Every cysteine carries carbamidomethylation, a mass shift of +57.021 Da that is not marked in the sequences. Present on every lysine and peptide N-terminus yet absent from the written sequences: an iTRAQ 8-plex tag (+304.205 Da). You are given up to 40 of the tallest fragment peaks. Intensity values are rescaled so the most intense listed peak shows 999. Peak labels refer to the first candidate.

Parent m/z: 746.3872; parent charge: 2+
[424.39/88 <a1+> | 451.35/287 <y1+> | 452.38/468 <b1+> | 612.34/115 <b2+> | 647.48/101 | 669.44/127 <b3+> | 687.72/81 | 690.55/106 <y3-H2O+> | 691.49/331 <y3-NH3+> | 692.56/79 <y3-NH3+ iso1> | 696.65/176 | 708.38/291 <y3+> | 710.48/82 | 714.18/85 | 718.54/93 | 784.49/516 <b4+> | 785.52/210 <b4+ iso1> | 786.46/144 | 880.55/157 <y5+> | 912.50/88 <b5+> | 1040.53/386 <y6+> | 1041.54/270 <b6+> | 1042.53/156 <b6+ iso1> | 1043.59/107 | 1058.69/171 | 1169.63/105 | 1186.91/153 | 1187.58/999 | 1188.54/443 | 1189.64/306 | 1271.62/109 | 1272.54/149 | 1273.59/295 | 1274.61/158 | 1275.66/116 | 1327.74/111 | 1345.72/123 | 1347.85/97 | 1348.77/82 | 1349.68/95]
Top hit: FCGDQEK [99%]
Modified residues: only the fixed ones
Monoisotopic mass: 1490.7649 Da
Error: -3.4 ppm
Matched intensity: 46%
Cleavages seen: 6 of 6
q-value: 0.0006
Protein match: GDP-fucose protein O-fucosyltransferase 2 (Pofut2, D3ZUN5)
Order not shown by the fragments: none

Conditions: The sample derives from Rattus rattus. Conditions of this sample: material: INS-1E insulinoma cells; strain: INS-1E. Digestion: trypsin. The peptide ions were fragmented by CID; the mass spectrometer was LTQ Orbitrap Velos. Expect fragment mass errors of up to 0.5 m/z.